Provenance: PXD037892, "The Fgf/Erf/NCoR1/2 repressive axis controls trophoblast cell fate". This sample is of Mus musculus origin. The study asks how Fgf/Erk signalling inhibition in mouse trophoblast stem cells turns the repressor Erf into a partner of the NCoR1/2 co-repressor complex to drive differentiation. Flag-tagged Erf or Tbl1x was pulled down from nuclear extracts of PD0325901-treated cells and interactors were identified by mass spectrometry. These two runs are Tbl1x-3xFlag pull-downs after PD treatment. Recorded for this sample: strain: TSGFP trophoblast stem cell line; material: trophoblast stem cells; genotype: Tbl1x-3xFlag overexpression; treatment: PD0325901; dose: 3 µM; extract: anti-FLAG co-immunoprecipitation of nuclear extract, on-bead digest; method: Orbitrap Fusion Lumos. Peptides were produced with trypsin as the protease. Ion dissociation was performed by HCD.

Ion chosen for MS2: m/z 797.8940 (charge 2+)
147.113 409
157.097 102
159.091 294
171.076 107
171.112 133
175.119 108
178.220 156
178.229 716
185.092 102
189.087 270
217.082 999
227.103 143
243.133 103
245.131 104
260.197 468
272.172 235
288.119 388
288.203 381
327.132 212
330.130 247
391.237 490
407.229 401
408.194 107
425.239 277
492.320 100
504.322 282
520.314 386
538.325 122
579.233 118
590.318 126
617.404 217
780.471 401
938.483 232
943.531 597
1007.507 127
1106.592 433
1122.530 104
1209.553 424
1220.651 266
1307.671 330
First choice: TDASNYYYLIMLK 0.99
PTMs: none | Monoisotopic mass: 1593.7749 Da | Bond coverage: 10 of 12 | Observed mass: 1593.773 Da | Order not fixed by the main ion series: T1-D2, S4-N5
Identified fragments: 147.11 y1+, 260.20 y2+, 391.24 y3+, 504.32 y4+, 617.40 y5+, 780.47 y6+, 943.53 y7+, 1106.59 y8+, 1307.67 y10+, 217.08 b2+, 288.12 b3+, 189.09 a2+, 245.13 int IM, 327.13 int YY